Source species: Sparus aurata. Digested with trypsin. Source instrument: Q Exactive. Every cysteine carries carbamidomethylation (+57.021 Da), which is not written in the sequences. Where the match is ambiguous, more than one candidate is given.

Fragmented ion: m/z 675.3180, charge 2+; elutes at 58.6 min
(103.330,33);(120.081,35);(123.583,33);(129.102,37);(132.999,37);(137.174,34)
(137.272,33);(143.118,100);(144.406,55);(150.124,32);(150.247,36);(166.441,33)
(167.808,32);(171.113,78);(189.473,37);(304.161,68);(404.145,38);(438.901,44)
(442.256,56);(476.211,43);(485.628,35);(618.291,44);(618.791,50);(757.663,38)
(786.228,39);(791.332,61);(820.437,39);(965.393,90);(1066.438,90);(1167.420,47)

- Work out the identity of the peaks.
  304.16 -> y2+ +ER; 476.21 -> y4+ +GD; 791.33 -> y6+ +WE; 965.39 -> y8+ +SS; 1066.44 -> y9+ +T; 171.11 -> b2+ +AV; 143.12 -> a2+

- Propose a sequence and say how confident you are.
  AVLTSSWEGDER (confidence 0.99)